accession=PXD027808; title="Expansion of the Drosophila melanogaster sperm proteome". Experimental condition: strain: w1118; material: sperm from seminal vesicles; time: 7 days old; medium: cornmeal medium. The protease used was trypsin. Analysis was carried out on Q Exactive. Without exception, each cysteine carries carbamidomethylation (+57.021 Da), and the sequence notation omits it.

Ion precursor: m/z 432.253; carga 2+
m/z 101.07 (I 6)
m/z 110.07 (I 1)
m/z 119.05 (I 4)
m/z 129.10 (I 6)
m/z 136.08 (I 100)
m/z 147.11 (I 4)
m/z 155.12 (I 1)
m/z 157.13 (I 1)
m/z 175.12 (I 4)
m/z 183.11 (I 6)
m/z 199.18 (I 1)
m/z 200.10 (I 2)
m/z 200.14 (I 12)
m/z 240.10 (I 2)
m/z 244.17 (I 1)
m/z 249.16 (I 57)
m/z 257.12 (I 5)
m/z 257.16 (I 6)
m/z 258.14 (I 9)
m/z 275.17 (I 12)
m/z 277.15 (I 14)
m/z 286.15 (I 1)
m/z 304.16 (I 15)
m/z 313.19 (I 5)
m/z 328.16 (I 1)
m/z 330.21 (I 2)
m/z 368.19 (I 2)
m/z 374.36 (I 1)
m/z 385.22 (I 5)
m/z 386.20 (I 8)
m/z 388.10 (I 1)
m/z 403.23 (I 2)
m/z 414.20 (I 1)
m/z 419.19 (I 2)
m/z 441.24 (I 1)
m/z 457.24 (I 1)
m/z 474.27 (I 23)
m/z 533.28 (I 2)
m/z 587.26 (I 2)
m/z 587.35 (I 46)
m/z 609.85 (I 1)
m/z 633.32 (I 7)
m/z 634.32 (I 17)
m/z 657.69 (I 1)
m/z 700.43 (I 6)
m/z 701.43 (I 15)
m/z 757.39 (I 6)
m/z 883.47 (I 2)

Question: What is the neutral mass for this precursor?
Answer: 862.491 Da = 2 × (m/z − 1.00728).

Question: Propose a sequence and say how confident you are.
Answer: YLLAQQK
Conf.: 99%

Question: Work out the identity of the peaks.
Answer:
147.11	y1
275.17	y2
403.23	y3
474.27	y4
587.35	y5
700.43	y6
277.15	b2
129.10	y1-H2O
257.16	y2-H2O
258.14	y2-NH3
385.22	y3-H2O
386.20	y3-NH3
457.24	y4-NH3
249.16	a2
200.10	int AQ
257.12	int QQ
313.19	int LAQ
328.16	int AQQ
441.24	int LAQQ
101.07	immonium Q
136.08	immonium Y

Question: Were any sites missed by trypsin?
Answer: The peptide contains none.

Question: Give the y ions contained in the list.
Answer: y1, y2, y3, y4, y5 and y6.